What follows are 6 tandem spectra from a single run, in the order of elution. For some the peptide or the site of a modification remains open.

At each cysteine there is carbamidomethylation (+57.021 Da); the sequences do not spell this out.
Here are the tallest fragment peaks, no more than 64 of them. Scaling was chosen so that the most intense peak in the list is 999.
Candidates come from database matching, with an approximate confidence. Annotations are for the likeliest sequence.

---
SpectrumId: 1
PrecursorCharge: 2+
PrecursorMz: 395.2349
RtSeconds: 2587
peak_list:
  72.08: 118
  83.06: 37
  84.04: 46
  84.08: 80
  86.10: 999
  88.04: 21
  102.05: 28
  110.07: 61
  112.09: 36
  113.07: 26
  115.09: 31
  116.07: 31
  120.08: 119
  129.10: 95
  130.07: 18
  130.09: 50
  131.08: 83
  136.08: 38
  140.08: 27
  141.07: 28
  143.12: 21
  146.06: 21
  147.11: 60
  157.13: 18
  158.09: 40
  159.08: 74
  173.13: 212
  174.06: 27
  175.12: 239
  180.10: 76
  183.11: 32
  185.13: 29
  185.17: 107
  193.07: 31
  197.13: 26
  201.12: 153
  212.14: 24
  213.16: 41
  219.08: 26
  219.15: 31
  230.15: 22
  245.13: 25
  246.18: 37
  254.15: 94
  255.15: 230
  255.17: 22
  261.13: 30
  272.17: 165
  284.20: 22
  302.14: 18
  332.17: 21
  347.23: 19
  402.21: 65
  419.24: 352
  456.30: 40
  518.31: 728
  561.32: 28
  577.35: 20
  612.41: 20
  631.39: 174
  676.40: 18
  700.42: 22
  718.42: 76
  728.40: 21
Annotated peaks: 175.12 (y1 +R) | 272.17 (y2 +P) | 419.24 (y3 +F) | 518.31 (y4 +V) | 631.39 (y5 +L) | 718.42 (y6 +S) | 159.08 (b2 +AS) | 158.09 (y1-NH3) | 255.15 (y2-NH3) | 402.21 (y3-NH3) | 700.42 (y6-H2O) | 141.07 (b2-H2O) | 254.15 (b3-H2O) | 131.08 (a2) | 173.13 (internal-SL-CO) | 183.11 (internal-SL-H2O) | 185.17 (internal-LV-CO) | 201.12 (internal-SL) | 213.16 (internal-LV) | 245.13 (internal-FP) | 72.08 (V immonium) | 86.10 (L/I immonium) | 112.09 (R-NH3 immonium) | 120.08 (F immonium)
Top candidate: ASLVFPR
Probability correct: 70%
Runners-up: ASIVFPR (prob. 25%)
The I/L forms fit the peaks equally well.

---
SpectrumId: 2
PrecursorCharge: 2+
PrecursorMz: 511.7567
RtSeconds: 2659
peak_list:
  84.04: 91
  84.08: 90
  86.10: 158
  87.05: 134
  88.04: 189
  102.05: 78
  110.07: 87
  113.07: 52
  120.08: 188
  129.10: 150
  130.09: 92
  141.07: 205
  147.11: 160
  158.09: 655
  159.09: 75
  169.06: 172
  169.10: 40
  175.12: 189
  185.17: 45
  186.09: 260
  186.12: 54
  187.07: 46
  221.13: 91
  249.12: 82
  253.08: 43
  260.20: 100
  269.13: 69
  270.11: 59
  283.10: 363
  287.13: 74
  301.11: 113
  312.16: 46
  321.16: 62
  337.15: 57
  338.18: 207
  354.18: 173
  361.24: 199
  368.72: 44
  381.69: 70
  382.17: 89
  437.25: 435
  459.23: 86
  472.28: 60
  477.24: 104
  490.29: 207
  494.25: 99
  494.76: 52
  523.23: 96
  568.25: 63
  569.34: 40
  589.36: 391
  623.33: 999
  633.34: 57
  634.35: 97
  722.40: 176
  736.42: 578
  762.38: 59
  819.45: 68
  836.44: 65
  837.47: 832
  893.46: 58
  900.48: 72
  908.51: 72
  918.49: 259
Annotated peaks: 175.12 (y1 +R) | 338.18 (y2 +Y) | 437.25 (y3 +V) | 623.33 (y4 +W) | 722.40 (y5 +V) | 836.44 (y6 +N) | 893.46 (y7 +G) | 187.07 (b2 +EG) | 301.11 (b3 +N) | 158.09 (y1-NH3) | 321.16 (y2-NH3) | 169.06 (b2-H2O) | 283.10 (b3-H2O) | 382.17 (b4-H2O) | 568.25 (b5-H2O) | 102.05 (a1) | 84.04 (E-H2O immonium) | 87.05 (N immonium) | 159.09 (W immonium)
Top candidate: EGNVWVYR
Probability correct: 99%
Chemical formula: C47H67N13O13
Mass error: +0.7 ppm
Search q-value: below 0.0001
Order taken from the database: none
Probable second peptide in the scan: NATFVETLK/2 at m/z 511.78, with 147.11 (y1) | 186.09 (b2) | 260.20 (y2) | 287.13 (b3) | 361.24 (y3) | 490.29 (y4) | 589.36 (y5) | 736.42 (y6) | 837.47 (y7) | 908.51 (y8)

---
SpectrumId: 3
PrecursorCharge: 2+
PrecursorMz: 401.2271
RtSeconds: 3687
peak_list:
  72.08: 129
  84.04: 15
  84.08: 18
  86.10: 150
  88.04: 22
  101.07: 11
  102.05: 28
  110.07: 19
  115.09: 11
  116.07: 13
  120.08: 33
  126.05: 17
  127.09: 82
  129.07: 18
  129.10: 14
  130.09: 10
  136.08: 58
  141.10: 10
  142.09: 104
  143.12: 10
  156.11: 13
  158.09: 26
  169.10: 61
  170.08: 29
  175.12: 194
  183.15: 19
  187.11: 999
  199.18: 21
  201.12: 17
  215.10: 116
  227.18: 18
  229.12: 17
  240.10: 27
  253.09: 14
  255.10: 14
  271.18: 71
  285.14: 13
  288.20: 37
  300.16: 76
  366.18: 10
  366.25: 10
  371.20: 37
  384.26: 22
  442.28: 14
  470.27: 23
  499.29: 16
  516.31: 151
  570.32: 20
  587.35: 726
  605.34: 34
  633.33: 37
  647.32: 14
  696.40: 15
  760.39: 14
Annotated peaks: 175.12 (y1 +R) | 288.20 (y2 +L) | 516.31 (y4 +DL) | 587.35 (y5 +A) | 215.10 (b2 +DV) | 158.09 (y1-NH3) | 271.18 (y2-NH3) | 384.26 (y3-NH3) | 499.29 (y4-NH3) | 570.32 (y5-NH3) | 88.04 (a1) | 187.11 (a2) | 199.18 (internal-LL-CO) | 201.12 (internal-DL-CO) | 227.18 (internal-LL) | 229.12 (internal-DL) | 300.16 (internal-ADL) | 72.08 (V immonium) | 86.10 (L/I immonium)
Top candidate: DVADLLR
Probability correct: 95%
Chemical formula: C34H60N10O12
Mass error: +0.5 ppm
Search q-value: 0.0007
Order taken from the database: D1-V2, D4-L5
Probable second peptide in the scan: VRDVYLPLDHFTK/4 at m/z 401.47, with 371.20 (b3) | 470.27 (b4) | 633.33 (b5) | 647.32 (y5)

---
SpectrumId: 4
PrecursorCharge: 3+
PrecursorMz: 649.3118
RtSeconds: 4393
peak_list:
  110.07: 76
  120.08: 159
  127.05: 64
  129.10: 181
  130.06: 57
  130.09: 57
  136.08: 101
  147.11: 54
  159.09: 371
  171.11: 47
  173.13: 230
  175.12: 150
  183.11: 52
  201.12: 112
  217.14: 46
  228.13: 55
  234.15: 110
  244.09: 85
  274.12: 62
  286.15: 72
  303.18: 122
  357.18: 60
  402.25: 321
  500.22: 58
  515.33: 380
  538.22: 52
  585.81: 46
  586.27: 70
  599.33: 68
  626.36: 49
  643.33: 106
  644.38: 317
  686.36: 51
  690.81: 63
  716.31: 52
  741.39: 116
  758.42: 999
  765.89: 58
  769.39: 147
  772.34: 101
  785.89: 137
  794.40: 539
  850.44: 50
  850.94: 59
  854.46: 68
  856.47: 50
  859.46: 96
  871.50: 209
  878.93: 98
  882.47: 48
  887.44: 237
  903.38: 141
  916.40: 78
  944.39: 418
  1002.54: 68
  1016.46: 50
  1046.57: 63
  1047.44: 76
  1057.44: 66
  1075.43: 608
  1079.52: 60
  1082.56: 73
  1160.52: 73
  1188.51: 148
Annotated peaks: 175.12 (y1 +R) | 303.18 (y2 +Q) | 402.25 (y3 +V) | 515.33 (y4 +L) | 644.38 (y5 +E) | 758.42 (y6 +N) | 871.50 (y7 +I) | 1002.54 (y8 +M) | 765.89 (y12^2+) | 794.40 (y13^2+ +G) | 887.44 (y14^2+ +W) | 944.39 (b8) | 1075.43 (b9 +M) | 538.22 (b9^2+) | 1188.51 (b10 +I) | 716.31 (b12^2+ +NE) | 286.15 (y2-NH3) | 626.36 (y5-H2O) | 741.39 (y6-NH3) | 785.89 (y13-NH3^2+) | 878.93 (y14-NH3^2+) | 916.40 (a8) | 1047.44 (a9) | 1160.52 (a10) | 228.13 (internal-IN) | 244.09 (internal-NE) | 357.18 (internal-INE) | 159.09 (W immonium)
Top candidate: GDWGNREEMINELVQR
Probability correct: 99%
Chemical formula: C81H128N26O28S
Mass error: +1.2 ppm
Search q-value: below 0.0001
Order taken from the database: G1-D2, N5-E8

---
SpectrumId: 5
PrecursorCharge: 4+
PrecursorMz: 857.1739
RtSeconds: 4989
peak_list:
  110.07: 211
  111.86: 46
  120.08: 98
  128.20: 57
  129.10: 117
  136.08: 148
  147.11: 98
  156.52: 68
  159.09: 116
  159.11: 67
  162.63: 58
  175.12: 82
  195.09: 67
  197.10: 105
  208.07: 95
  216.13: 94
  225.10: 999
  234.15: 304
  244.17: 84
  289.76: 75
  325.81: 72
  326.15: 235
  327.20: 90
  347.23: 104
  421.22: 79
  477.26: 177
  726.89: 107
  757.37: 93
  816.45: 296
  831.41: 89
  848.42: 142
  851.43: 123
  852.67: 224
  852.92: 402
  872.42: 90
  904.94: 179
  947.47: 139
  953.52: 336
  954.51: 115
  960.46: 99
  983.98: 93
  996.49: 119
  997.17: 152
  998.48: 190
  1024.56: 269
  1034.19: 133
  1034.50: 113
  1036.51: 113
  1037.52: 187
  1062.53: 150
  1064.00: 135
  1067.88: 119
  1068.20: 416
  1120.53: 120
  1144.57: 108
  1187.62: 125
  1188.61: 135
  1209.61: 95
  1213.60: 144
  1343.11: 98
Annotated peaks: 147.11 (y1 +K) | 234.15 (y2 +S) | 347.23 (y3 +L) | 816.45 (y9) | 953.52 (y10 +H) | 477.26 (y10^2+) | 1024.56 (y11 +A) | 1187.62 (y12 +Y) | 1144.57 (y21^2+) | 947.47 (y26^3+) | 996.49 (y27^3+ +F) | 1034.19 (y28^3+ +L) | 1067.88 (y29^3+ +T) | 225.10 (b2 +SH) | 326.15 (b3 +T) | 904.94 (b16^2+) | 129.10 (y1-H2O) | 216.13 (y2-H2O) | 421.22 (b4-H2O) | 197.10 (a2) | 852.67 (prec-H2O^4+) | 852.92 (prec-NH3^4+) | 195.09 (internal-HG) | 110.07 (H immonium) | 120.08 (F immonium) | 136.08 (Y immonium) | 159.09 (W immonium)
Top candidate: SHTLFSSQIHQQIDEGWMLYAHGGGQVALSK
Probability correct: 90%
Chemical formula: C152H229N43O46S
Mass error: +1.2 ppm
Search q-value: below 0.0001
Order taken from the database: S1-H2, S6-H10, Q11-G16, W17-L19, G23-A28

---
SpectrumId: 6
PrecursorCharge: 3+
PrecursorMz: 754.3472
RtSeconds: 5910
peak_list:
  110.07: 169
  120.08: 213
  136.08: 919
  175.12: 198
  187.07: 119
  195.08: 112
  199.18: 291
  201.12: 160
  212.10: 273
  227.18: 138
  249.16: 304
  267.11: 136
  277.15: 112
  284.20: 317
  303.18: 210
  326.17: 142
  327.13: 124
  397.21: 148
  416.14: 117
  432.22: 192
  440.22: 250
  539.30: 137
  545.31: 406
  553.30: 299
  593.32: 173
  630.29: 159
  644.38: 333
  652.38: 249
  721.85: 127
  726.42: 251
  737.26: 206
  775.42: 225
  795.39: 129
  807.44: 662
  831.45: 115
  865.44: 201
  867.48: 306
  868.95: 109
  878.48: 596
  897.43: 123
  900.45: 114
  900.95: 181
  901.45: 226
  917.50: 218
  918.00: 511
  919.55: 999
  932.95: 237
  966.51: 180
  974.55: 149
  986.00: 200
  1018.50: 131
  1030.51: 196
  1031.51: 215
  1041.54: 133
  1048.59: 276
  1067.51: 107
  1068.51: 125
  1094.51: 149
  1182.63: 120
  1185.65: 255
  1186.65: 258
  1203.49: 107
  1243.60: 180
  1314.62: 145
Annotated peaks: 175.12 (y1 +R) | 303.18 (y2 +Q) | 432.22 (y3 +E) | 545.31 (y4 +L) | 644.38 (y5 +V) | 807.44 (y6 +Y) | 878.48 (y7 +A) | 1041.54 (y8 +Y) | 1243.60 (y10 +DS) | 1314.62 (y11 +A) | 277.15 (b2 +YI) | 737.26 (b6) | 249.16 (a2) | 326.17 (internal-DPL) | 397.21 (internal-DPLA) | 136.08 (Y immonium)
Top candidate: YIDDDDPLADSYAYVLEQR
Probability correct: 99%
Chemical formula: C100H145N23O37
Mass error: +1.1 ppm
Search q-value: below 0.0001
Order taken from the database: Y1-I2, P7-L8, D10-S11

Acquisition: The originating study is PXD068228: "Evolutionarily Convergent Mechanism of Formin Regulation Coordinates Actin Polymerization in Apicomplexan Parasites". Sample species: Toxoplasma gondii ME49. Sample details: strain: ME49; extract: in-gel tryptic digest. Digest: trypsin. Data acquired on Orbitrap Eclipse.